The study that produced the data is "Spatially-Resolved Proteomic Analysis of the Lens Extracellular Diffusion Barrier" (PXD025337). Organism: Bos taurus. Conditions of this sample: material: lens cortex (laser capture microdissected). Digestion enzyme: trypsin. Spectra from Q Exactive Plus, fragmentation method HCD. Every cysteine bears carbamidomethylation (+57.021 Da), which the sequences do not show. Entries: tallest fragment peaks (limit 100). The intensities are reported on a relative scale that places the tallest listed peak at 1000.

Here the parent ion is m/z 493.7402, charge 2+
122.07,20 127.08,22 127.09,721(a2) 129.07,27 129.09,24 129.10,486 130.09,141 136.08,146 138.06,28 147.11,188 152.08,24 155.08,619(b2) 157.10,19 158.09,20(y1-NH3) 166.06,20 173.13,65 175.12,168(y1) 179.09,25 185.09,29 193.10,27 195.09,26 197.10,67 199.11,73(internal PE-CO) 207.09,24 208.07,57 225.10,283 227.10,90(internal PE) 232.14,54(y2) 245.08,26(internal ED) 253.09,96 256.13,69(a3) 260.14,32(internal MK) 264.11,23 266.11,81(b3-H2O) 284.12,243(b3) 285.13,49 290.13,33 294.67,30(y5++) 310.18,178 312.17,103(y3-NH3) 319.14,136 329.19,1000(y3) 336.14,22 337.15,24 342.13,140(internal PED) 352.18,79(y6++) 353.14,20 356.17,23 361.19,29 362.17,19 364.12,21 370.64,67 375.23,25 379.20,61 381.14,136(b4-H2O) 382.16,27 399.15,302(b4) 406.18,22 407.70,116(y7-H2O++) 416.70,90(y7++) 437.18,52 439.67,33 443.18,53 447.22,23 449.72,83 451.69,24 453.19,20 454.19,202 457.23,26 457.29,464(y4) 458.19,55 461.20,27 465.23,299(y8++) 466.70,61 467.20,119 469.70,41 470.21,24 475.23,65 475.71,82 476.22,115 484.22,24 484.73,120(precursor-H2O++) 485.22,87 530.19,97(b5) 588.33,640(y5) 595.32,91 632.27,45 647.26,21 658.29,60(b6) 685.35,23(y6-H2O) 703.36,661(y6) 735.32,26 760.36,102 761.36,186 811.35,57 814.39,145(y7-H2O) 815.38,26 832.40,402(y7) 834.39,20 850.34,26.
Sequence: GPEDMKPGR, almost certain
Modifications: none; Monoisotopic mass: 985.4651 Da; Explained intensity: 62%; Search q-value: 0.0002; Species: Bos taurus; Order not shown by the fragments: none